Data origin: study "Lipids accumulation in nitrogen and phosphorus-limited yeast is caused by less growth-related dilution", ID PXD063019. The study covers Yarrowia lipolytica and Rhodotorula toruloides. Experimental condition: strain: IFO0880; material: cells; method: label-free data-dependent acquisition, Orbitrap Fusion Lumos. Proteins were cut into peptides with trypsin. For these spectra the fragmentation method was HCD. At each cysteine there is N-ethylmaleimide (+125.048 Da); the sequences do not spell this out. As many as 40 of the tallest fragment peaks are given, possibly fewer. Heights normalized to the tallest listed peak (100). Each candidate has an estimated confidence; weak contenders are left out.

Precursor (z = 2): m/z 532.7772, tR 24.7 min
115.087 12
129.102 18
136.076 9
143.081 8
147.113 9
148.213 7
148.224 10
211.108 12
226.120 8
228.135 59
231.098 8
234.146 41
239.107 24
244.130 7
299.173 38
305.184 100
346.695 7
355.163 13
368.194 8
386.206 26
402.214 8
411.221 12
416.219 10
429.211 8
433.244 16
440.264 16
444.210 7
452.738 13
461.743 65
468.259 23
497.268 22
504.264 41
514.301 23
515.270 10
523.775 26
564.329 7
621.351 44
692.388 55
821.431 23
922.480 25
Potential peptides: {"AATEAGFRGGK": "confident, 99%"}
Elemental formula: C45H73N15O15
Precursor error: -1.1 ppm
Cleavages seen: 7 of 10
Termini: one end was not made by the enzyme
Fragment assignments:
- y1+, 147.113
- y5+, 564.329
- y6+, 621.351
- y7+, 692.388
- y7++, 346.695
- y8+, 821.431
- y8++, 411.221
- y9+, 922.480
- y9++, 461.743
- y10++, 497.268
- b2+, 143.081
- b3+, 244.130
- b5+, 444.210
- y1-H2O+, 129.102
- y8-H2O++, 402.214
- y9-H2O++, 452.738
- b3-H2O+, 226.120
- b4-H2O+, 355.163
- a2+, 115.087
- a5+, 416.219
- precursor-H2O++, 523.775
- TE internal, 231.098